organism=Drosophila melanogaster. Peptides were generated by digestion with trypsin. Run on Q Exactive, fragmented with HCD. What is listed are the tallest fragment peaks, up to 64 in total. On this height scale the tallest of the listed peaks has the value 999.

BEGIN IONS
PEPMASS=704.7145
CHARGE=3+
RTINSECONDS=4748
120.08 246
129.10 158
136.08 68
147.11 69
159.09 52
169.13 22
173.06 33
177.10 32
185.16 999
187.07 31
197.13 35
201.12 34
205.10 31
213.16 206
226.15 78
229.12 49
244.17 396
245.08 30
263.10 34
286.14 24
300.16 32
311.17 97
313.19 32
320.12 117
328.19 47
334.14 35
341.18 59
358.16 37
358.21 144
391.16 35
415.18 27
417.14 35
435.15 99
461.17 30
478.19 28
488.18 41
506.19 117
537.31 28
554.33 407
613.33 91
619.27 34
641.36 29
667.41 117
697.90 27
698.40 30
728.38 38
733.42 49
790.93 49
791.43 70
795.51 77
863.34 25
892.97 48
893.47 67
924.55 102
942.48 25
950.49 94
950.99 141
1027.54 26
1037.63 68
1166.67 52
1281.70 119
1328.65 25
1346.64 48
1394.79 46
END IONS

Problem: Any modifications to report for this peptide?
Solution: No modifications to list.

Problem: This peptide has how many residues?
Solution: Peptide length = 19 residues.

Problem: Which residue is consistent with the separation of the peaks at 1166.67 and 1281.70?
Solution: The residue matching the gap of 115.03 is aspartate (D), residue mass 115.03.

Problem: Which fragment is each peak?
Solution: {"y1": 147.11, "y2": 244.17, "y3": 358.21, "y5": 554.33, "y6": 667.41, "y7": 795.51, "y8": 924.55, "y9": 1037.63, "y10": 1166.67, "y11": 1281.70, "y11²⁺": 641.36, "y12": 1394.79, "y12²⁺": 697.90, "y13²⁺": 733.42, "y14²⁺": 790.93, "y16²⁺": 892.97, "y17²⁺": 950.49, "b2": 213.16, "b3": 328.19, "y1-H2O": 129.10, "y2-H2O": 226.15, "y3-NH3": 341.18, "y5-NH3": 537.31, "a2": 185.16, "int(PV-CO)": 169.13, "int(DG)": 173.06, "int(GF-CO)": 177.10, "int(DA)": 187.07, "int(PV)": 197.13, "int(ID-CO)": 201.12, "int(GF)": 205.10, "int(ID)": 229.12, "int(DE)": 245.08, "int(FD)": 263.10, "int(IDG)": 286.14, "int(DAL)": 300.16, "int(PVN)": 311.17, "int(DGF)": 320.12, "int(FDA)": 334.14, "int(LDE)": 358.16, "int(GFDA)": 391.16, "int(DALD)": 415.18, "int(DGFD)": 435.15, "imm F": 120.08, "y12²⁺ 13C": 698.40, "y14²⁺ 13C": 791.43, "y16²⁺ 13C": 893.47, "y17²⁺ 13C": 950.99}

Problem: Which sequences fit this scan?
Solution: VIDGFDALDELEKLPVNPK
Posterior probability: 0.99
Competing matches: none

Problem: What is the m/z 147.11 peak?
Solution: You are looking at y1 at m/z 147.11, which corresponds to the last residue (K), charge 1+.

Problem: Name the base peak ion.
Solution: m/z 185.16, ion a2, the first 2 residues (VI), charge 1+, minus CO.

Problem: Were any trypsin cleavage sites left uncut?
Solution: 1, on the C-terminal side of K13.